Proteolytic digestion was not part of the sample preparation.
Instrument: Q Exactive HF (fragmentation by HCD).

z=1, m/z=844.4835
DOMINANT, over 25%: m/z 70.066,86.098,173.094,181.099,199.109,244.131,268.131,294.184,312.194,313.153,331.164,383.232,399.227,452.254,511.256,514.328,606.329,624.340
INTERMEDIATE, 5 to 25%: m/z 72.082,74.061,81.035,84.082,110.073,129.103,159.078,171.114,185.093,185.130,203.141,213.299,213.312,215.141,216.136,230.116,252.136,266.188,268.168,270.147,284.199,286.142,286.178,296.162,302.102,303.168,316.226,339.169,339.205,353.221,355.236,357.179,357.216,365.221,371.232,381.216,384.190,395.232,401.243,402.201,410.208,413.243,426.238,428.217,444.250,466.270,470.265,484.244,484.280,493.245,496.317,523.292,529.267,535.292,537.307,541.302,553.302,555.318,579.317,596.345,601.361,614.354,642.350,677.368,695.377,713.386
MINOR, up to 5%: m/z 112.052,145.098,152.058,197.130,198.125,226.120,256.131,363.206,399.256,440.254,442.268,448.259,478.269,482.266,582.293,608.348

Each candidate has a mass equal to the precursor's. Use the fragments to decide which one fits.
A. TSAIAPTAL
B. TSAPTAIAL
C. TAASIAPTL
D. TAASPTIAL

Result: D, TAASPTIAL.

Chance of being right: 99%
Fragment annotation: 70.07 = imm(P), 74.06 = a1, 86.10 = imm(L/I), 145.10 = a2, 173.09 = b2, 185.13 = y2-H2O, 203.14 = y2, 216.14 = a3, 230.12 = internal AAS, 244.13 = b3, 256.13 = internal ASP, 268.13 = internal SPT-H2O, 268.17 = internal TIA-H2O, 286.14 = internal SPT, 286.18 = internal TIA, 294.18 = internal PTI-H2O, 303.17 = a4, 312.19 = internal PTI, 313.15 = b4-H2O, 316.23 = y3, 331.16 = b4, 357.18 = internal ASPT, 383.23 = internal PTIA, 399.23 = internal SPTI, 410.21 = b5-H2O, 428.22 = b5, 496.32 = y5-H2O, 511.26 = b6-H2O, 514.33 = y5, 529.27 = b6, 601.36 = y6, 614.35 = a7, 624.34 = b7-H2O, 642.35 = b7, 695.38 = b8-H2O, 713.39 = b8